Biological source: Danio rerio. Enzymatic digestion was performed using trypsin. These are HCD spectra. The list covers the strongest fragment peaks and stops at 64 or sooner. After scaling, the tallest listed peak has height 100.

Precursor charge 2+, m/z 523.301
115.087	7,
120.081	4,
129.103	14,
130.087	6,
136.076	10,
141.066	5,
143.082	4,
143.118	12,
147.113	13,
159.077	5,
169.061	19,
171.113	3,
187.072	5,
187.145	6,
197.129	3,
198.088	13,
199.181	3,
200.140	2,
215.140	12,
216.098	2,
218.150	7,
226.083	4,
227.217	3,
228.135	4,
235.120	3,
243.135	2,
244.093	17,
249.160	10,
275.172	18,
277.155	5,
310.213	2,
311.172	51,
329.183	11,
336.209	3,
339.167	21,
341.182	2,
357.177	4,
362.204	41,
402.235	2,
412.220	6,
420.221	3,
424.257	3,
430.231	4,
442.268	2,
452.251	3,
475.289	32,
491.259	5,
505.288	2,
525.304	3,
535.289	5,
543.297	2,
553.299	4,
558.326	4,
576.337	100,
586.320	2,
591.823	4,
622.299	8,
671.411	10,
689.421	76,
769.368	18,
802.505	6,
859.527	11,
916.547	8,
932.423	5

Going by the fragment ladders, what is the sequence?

The precursor ion at m/z 523.301 carries charge 2+, so its neutral mass is 1044.587 Da.

y series, C-terminal end first, starting from the mass of water plus a proton (19.018):
y1 147.113: +128.095 = K
y2 218.150: +71.037 = A
y3 275.172: +57.022 = G
y4 362.204: +87.032 = S
y5 475.289: +113.085 = L/I
y6 576.337: +101.048 = T
y7 689.421: +113.084 = L/I
y8 802.505: +113.084 = L/I
y9 859.527: +57.022 = G
y10 916.547: +57.020 = G
The last y ion falls 129.05 short of MH+, which corresponds to E

b series, read from the N-terminus, beginning at a proton (1.007):
b 187.072: +186.065 = possibly W, or A + D, or E + G
b 244.093: +57.021 = G
b 357.177: +113.084 = L/I

EGGLLTLSGAK, calculated mass 1044.582 Da, is the peptide that was matched. Note that the steps do not separate L from I.

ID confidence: 99%
Peak assignments:
129.103,y1-H2O
130.087,y1-NH3
143.118,int GL-CO
147.113,y1
159.077,a2
169.061,b2-H2O
171.113,int GL
187.072,b2
187.145,int LT-CO
197.129,int LT-H2O
200.140,y2-H2O
215.140,int LT
216.098,a3
218.150,y2
226.083,b3-H2O
228.135,int GGL
244.093,b3
275.172,y3
329.183,a4
336.209,y7-H2O++
339.167,b4-H2O
357.177,b4
362.204,y4
452.251,b5-H2O
475.289,y5
553.299,b6-H2O
558.326,y6-H2O
576.337,y6
671.411,y7-H2O
689.421,y7
802.505,y8
859.527,y9
916.547,y10
Probably mixed in: IYFMAGTSR, 2+, precursor 523.26. Ions: b2 277.155, y4 420.221, y5 491.259, y6 622.299, y7 769.368